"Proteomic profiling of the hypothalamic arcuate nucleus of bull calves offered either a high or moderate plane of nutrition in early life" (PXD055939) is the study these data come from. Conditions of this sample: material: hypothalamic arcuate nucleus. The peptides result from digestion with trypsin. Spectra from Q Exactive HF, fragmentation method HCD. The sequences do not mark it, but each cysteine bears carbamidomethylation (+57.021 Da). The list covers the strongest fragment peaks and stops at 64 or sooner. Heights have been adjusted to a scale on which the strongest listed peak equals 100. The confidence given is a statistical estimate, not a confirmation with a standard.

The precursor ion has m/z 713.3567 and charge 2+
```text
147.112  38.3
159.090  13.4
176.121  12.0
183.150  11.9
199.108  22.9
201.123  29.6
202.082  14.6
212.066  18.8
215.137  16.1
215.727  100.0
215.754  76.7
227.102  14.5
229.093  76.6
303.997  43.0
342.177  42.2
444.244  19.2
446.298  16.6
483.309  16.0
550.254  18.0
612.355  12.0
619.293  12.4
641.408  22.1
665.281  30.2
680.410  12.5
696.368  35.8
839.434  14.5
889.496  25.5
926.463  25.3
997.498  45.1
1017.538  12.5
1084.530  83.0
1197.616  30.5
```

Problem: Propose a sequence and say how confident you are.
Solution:
* NNLSASMFDLSVK - almost certain

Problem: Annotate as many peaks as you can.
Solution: 147.112 (y1 +K), 446.298 (y4 +LSV), 839.434 (y7 +MFD), 926.463 (y8 +S), 997.498 (y9 +A), 1084.530 (y10 +S), 1197.616 (y11 +L), 229.093 (b2 +NN), 342.177 (b3 +L), 212.066 (b2-NH3), 201.123 (internal LS)

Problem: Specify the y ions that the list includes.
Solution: y1, y4, y7, y8, y9, y10 and y11.

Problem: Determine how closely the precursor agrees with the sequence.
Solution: The mass error is +1.3 ppm, as the calculated m/z is 713.3558.